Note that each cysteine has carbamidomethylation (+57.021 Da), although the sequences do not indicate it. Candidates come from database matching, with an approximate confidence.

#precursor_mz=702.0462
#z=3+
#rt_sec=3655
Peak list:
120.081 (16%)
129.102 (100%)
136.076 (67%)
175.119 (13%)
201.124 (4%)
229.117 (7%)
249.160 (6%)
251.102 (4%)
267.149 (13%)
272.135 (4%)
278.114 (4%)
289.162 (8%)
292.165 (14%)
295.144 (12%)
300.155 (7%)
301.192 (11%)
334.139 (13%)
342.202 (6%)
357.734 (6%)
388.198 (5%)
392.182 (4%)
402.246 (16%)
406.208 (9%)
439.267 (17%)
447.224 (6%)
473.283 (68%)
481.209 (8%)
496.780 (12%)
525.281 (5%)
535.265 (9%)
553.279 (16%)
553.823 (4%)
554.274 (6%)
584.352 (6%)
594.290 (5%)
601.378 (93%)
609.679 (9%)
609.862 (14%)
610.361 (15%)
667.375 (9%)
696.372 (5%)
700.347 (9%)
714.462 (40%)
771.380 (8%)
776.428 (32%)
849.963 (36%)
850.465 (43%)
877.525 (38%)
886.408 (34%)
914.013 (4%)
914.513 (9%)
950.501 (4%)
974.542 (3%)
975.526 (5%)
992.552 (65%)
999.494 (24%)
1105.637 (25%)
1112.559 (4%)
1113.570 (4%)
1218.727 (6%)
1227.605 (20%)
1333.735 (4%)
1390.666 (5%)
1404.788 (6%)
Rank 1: GGYKFFADLLDYIKALNR
Confidence: 99%
PTMs: none; Precursor mass error: +0.7 ppm; Explained intensity: 87%; Taxon: Homo sapiens; Precursor neutral mass: 2103.117 Da; Order taken from the database: G1-Y3
Peak assignments:
120.081 → F immonium
136.076 → Y immonium
175.119 → y1+
201.124 → int(DL-CO)
229.117 → int(DL)
267.149 → int(FF-CO)
272.135 → y2-NH3+
278.114 → b3+
289.162 → y2+
292.165 → int(YK)
295.144 → int(FF)
300.155 → int(ADL)
301.192 → y5++
334.139 → int(FAD)
342.202 → int(DLL)
357.734 → y6++
388.198 → b4-H2O+
392.182 → int(LDY)
402.246 → y3+
406.208 → b4+
439.267 → y7++
447.224 → int(FADL)
473.283 → y4+
481.209 → int(FFAD)
496.780 → y8++
525.281 → a5+
535.265 → b5-H2O+
553.279 → b5+
584.352 → y5-NH3+
601.378 → y5+
609.679 → y15+++
609.862 → y10++
610.361 → y10++ 13C
667.375 → y11++
696.372 → prec-NH3+++
700.347 → b6+
714.462 → y6+
771.380 → b7+
776.428 → y13++
849.963 → y14++
850.465 → y14++ 13C
877.525 → y7+
886.408 → b8+
914.013 → y15++
914.513 → y15++ 13C
974.542 → y8-H2O+
975.526 → y8-NH3+
992.552 → y8+
999.494 → b9+
1105.637 → y9+
1218.727 → y10+
1227.605 → b11+
1333.735 → y11+
1390.666 → b12+
1404.788 → y12+

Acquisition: This one is from Homo sapiens. Peptides were produced with trypsin as the protease. Ions fragmented via HCD.